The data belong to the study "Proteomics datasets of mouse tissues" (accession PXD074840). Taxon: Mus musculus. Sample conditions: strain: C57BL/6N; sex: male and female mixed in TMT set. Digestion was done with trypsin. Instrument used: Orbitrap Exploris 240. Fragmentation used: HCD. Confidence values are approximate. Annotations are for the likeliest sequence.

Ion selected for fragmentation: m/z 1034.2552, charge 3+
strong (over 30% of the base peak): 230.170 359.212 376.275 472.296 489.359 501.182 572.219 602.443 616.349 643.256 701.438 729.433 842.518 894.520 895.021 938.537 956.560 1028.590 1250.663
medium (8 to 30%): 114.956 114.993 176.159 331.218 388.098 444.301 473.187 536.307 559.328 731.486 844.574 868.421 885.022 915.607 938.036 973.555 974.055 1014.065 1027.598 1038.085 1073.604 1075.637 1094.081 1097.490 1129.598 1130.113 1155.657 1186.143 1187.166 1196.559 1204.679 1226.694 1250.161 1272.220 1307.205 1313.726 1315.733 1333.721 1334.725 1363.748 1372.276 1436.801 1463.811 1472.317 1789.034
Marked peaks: {"y_1 +K[+229.1629]": 376.275, "y_2 +I": 489.359, "y_3 +I": 602.443, "y_4 +E": 731.486, "y_5 +L": 844.574, "y_6 +A": 915.607, "y_7 +C[+57.0215]": 1075.637, "y_8 +E": 1204.679, "y_9 +E": 1333.721, "y_11++ +PK[+229.1629]": 894.520, "y_12++ +S": 938.036, "y_13++ +A": 973.555, "b_1 +[+229.1629]-E": 359.212, "b_2 +I": 472.296, "b_3 +S": 559.328, "b_4 +G": 616.349, "b_5 +I": 729.433, "b_6 +I": 842.518, "b_7 +N": 956.560, "b_8 +A": 1027.598, "b_9 +Q": 1155.657, "b_10 +A": 1226.694, "b_11 +S": 1313.726, "b_19++": 1250.161, "a_1": 331.218, "a_2": 444.301, "a_5": 701.438, "tag ion": 230.170, "y_11++ isotope": 895.021, "y_12++ isotope": 938.537, "y_13++ isotope": 974.055, "b_19++ isotope": 1250.663, "y_9 isotope": 1334.725}
Likeliest peptide: [+229.1629]-EISGIINAQASPK[+229.1629]EEC[+57.0215]ALEIIK[+229.1629]
Confidence: confident, 99%
Mods: a TMT 6/10/11-plex tag on the N-terminus, a TMT 6/10/11-plex tag on K13, carbamidomethylation on C16 and a TMT 6/10/11-plex tag on K22 | Formula: C128[13C]12H237N30[15N]3O42S | Error: -0.7 ppm | Intensity explained: 66% | Cleavages seen: 20 of 21 | Source protein: 11-beta-hydroxysteroid dehydrogenase 1 (Hsd11b1, P50172) | Protein positions: 226-247 | Species: Mus musculus | Order not fixed by the main ion series: P12-K13